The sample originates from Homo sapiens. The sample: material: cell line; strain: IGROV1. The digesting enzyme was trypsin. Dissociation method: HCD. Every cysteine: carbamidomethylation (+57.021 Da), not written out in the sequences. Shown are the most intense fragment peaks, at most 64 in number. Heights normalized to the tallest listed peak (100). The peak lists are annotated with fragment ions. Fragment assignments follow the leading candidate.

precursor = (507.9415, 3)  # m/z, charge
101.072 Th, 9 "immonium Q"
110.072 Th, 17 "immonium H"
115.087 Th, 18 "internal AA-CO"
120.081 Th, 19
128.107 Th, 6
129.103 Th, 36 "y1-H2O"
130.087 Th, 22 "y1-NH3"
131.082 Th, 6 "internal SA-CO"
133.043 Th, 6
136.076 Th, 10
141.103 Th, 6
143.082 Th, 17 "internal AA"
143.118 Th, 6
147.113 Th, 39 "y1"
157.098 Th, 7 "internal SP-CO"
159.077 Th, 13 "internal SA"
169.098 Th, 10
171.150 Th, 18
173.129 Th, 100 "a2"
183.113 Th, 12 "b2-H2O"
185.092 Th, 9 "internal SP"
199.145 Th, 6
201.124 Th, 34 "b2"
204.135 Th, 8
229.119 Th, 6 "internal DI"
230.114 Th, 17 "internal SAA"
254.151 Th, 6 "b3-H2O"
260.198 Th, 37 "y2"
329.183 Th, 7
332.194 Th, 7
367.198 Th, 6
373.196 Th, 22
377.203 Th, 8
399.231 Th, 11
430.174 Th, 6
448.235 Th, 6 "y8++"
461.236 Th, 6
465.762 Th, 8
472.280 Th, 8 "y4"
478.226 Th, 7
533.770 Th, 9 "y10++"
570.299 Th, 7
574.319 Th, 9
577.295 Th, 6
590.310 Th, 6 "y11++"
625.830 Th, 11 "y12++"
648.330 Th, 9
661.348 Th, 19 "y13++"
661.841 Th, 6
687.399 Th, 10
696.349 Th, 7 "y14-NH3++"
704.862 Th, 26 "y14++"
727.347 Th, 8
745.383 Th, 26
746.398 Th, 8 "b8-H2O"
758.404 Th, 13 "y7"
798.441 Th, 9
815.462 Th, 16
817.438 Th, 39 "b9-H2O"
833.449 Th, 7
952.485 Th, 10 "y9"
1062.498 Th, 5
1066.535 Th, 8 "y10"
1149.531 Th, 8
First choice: ISAALNGHAQSPDIK
Certainty: 0.99
Molecular formula: C65H108N20O22
Monoisotopic mass: 1520.7947 Da
Error: +5.2 ppm
Explained intensity: 65%
Protein's organism: Homo sapiens
Residues the ladder does not order: A9-S11, P12-D13